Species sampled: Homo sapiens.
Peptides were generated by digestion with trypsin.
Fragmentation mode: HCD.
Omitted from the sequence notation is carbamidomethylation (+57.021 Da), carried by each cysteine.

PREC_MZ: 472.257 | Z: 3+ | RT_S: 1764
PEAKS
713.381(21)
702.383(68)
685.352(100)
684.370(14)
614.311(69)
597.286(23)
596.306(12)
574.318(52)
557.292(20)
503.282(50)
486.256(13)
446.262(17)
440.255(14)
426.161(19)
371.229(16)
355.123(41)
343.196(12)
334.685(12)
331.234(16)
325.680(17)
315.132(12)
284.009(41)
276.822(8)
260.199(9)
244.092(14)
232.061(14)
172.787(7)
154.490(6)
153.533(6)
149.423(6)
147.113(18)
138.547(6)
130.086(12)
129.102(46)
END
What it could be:
#1 KLEDQVQQDAIK	0.99
Calculated monoisotopic mass: 1413.7464 Da | Cleavages seen: 9 of 11 | Source protein: Centrosomal protein of 290 kDa (CEP290, O15078) | Location: 846-857 | Organism: Homo sapiens | Neutral mass: 1413.749 Da | Residues whose order the peaks leave open: K1-E3
Fragment annotation:
685.352  y6-NH3
614.311  b5
702.383  y6
574.318  y5
129.102  y1-H2O
597.286  b5-NH3
713.381  b6
557.292  y5-NH3
147.113  y1
446.262  y4
331.234  y3
371.229  b3
684.370  y6-H2O
244.092  int(DQ)
486.256  b4
130.086  y1-NH3
315.132  int(QDA)
596.306  b5-H2O
260.199  y2